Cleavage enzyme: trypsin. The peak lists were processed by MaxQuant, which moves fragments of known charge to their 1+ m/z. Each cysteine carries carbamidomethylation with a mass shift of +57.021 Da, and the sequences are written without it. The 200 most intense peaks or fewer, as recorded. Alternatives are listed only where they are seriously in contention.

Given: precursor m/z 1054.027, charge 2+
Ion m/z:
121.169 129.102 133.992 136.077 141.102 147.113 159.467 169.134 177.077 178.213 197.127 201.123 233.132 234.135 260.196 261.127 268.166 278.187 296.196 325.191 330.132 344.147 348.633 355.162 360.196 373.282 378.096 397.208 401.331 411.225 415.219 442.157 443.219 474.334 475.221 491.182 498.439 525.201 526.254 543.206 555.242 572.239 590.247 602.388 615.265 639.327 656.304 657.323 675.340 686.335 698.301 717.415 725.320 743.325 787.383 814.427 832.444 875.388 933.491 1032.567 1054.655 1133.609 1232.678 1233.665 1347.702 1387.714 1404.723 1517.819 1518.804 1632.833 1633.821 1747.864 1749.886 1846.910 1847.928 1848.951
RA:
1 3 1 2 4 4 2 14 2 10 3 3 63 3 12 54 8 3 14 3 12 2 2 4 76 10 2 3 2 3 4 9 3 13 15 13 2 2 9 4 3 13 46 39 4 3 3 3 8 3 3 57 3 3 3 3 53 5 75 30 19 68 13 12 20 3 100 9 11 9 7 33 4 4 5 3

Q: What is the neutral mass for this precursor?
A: The m/z less the proton mass (1.00728), all multiplied by 2, is 2106.039 Da.

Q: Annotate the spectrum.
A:
y1 +K 147.11
y2 +L 260.20
y3 +I 373.28
y4 +T 474.33
y6 +GA 602.39
y7 +D 717.42
y8 +N[Deamidated] 832.44
y9 +T 933.49
y10 +V 1032.57
y11 +T 1133.61
y12 +V 1232.68
y13 +D 1347.70
y14 +G 1404.72
y15 +I 1517.82
y16 +D 1632.83
y17 +D 1747.86
y18 +V 1846.91
b2 +M[Oxidation]L 261.13
b3 +V 360.20
b4 +D 475.22
b5 +D 590.25
b8 +IGD 875.39
y1-H2O 129.10
y8-H2O 814.43
b2-CH4SO 197.13
b3-CH4SO 296.20
b4-CH4SO 411.23
b5-CH4SO 526.25
b5-H2O 572.24
a2 233.13
VT internal 201.12
VDD internal 330.13
DDI internal 344.15
DVTV internal 415.22
a2 isotope 234.14
y18 isotope 1847.93

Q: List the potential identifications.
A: M[Oxidation]LVDDIGDVTVTN[Deamidated]DGATILK
Probability: 99%